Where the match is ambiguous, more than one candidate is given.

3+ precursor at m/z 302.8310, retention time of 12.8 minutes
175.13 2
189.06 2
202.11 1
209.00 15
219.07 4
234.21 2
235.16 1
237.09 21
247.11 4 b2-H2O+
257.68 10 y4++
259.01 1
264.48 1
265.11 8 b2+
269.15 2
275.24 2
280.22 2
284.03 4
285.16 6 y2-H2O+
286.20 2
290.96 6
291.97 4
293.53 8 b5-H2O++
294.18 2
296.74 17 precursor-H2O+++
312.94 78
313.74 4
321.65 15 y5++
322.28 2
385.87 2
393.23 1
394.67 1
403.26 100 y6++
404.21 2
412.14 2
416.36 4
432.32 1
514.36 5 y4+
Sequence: TYQPNKR
Assignment confidence: high, 99%
Close rivals: none
Modified residues: none
Molecular formula: C39H63N13O12
Protein's organism: Staphylococcus aureus
Residues whose order the peaks leave open: P4-R7

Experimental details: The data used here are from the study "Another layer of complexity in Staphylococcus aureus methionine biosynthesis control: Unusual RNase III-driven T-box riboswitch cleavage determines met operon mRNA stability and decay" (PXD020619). The sample is from Staphylococcus aureus subsp. aureus str. Newman. Digestion protease: trypsin. The fragments were produced by CID. Low-resolution MS/MS; allow 0.5 m/z on fragment masses.